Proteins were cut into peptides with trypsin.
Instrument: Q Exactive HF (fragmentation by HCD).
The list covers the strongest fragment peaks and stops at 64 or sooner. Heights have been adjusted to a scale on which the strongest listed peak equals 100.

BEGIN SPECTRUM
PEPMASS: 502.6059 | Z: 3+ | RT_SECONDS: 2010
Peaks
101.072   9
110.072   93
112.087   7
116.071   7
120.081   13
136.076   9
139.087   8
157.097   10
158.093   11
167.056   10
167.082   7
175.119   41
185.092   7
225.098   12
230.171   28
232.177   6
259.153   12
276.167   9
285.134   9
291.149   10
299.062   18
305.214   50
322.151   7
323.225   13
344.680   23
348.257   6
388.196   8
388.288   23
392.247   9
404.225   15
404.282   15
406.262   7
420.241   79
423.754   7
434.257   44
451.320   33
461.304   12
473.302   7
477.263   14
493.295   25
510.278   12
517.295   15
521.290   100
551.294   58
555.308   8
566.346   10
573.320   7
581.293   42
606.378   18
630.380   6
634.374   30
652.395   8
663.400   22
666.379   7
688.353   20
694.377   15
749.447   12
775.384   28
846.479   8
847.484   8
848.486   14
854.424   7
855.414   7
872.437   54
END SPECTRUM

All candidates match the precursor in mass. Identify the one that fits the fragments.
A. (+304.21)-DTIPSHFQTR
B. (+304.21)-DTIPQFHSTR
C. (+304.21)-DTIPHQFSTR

Final answer: A, (+304.21)-DTIPSHFQTR. The b and y ions that match come to 12 for A, 8 for B and 8 for C.

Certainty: 99%
Fragment annotation: 101.072: imm Q, 110.072: imm H, 112.087: imm R-NH3, 120.081: imm F, 157.097: internal-PS-CO, 158.093: y1-NH3, 167.082: internal-PS-H2O, 175.119: y1, 185.092: internal-PS, 225.098: internal-SH, 276.167: y2, 285.134: internal-HF, 305.214: intact tag, 322.151: internal-PSH, 344.680: y5^2+, 388.196: y6^2+, 392.247: a1, 404.225: y3, 420.241: b1, 493.295: a2, 521.290: b2, 551.294: y4, 606.378: a3, 634.374: b3, 688.353: y5, 775.384: y6, 854.424: y7-H2O, 855.414: y7-NH3, 872.437: y7